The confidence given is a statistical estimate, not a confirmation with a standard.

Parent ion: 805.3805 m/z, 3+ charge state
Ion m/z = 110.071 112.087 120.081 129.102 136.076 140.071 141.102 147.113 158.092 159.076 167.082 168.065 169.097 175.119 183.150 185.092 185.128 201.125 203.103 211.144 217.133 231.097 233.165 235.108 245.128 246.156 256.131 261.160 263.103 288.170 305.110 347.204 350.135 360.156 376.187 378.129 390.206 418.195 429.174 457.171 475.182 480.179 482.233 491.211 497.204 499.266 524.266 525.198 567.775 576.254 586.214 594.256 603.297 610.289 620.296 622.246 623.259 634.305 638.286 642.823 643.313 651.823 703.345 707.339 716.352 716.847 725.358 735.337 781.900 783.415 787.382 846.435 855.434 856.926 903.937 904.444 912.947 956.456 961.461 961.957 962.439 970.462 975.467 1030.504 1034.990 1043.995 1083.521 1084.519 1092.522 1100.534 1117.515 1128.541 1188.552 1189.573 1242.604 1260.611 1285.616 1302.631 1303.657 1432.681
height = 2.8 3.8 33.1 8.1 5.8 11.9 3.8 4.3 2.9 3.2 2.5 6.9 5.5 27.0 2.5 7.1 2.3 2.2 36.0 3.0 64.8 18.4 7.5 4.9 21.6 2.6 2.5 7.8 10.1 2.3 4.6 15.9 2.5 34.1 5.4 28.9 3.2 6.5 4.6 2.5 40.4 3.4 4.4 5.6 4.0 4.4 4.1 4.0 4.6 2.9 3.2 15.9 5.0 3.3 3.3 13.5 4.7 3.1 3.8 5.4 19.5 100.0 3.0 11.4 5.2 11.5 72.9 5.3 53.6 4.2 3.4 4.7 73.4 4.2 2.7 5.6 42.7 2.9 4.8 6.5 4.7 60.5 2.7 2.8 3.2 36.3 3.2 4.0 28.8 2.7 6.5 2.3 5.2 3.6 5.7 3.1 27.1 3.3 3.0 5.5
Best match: TEPFDDFLFPASSRPSGSETAR, very strong
Mods: none
Calculated monoisotopic mass: 2413.1186 Da
Precursor error: +0.4 ppm
Share of listed intensity explained: 83%
Backbone bonds with an ion: 15 of 21
Labelled peaks: imm R-NH3 (112.09), imm F (120.08), int. PA-CO (141.10), y1-NH3 (158.09), int. AS (159.08), int. PS-H2O (167.08), int. PA (169.10), y1 (175.12), int. PS (185.09), a2 (203.10), int. PF-CO (217.13), b2 (231.10), int. FL-CO (233.17), int. FD-CO (235.11), int. PF (245.13), y2 (246.16), int. PAS (256.13), int. FL (261.16), int. FD (263.10), y3 (347.20), int. PFD (360.16), int. DFL (376.19), int. FDD (378.13), int. PFDD (475.18), int. DDFL (491.21), int. PASSR (499.27), y10++ (524.27), int. FDDF (525.20), y11++ (567.78), y12++ (603.30), y6 (620.30), y13-H2O++ (642.82), y13-NH3++ (643.31), y13++ (651.82), y14-H2O++ (716.35), y14-NH3++ (716.85), y14++ (725.36), int. PFDDFL (735.34), y15++ (781.90), y16-H2O++ (846.44), y16++ (855.43), y17-H2O++ (903.94), y17-H2O++ iso1 (904.44), y17++ (912.95), y18-H2O++ (961.46), y18-NH3++ (961.96), y18++ (970.46), y19-H2O++ (1034.99), y19++ (1044.00), y20-H2O++ (1083.52), y20++ (1092.52), y11-NH3 (1117.52), y12-NH3 (1188.55), y13-NH3 (1285.62), y13 (1302.63), y14-NH3 (1432.68)

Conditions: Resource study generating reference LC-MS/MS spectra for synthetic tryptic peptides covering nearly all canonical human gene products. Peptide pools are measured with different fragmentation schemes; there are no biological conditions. Conditions of this sample: run type: standard. Frag. method: HCD. No biological sample was used; the peptides were synthesised.